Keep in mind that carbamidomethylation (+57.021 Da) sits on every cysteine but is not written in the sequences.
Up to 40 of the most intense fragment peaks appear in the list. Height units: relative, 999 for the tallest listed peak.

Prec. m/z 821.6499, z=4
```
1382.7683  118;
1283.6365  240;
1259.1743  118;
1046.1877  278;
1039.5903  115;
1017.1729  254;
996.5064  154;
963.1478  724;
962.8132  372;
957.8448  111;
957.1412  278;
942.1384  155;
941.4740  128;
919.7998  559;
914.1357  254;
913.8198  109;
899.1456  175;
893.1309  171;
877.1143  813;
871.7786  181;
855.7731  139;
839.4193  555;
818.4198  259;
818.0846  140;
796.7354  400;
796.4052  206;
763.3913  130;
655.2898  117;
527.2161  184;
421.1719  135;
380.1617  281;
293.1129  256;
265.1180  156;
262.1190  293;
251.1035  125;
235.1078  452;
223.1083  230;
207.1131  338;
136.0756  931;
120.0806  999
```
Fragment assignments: 120.0806 is imm(F), 136.0756 is imm(Y), 877.1143 is y22^3, 963.1478 is y24^3 M+1, 919.7998 is y23^3, 839.4193 is y21^3, 235.1078 is b2, 796.7354 is y20^3 M+1, 962.8132 is y24^3, 207.1131 is a2, 380.1617 is b3-18, 1046.1877 is y26^3, 293.1129 is internal-YE, 1017.1729 is y25^3, 223.1083 is internal-SY-28, 796.4052 is y20^3, 527.2161 is b4, 265.1180 is internal-YE-28, 421.1719 is internal-YEQ, 251.1035 is internal-SY
Putative peptide: FSYEQLETDLQASRELTSRLHEEINM[Oxidation]K
Probability: 90%
Modifications: oxidation on M26 | Molecular formula: C140H223N39O50S | Calculated mass: 3282.5827 Da | Explained intensity: 71% | Backbone bonds with an ion: 7 of 26 | Neutral mass: 3282.570 Da | Order taken from the database: T8-K27

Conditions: organism=Homo sapiens. The proteins underwent trypsin digestion. The spectra were recorded with HCD fragmentation.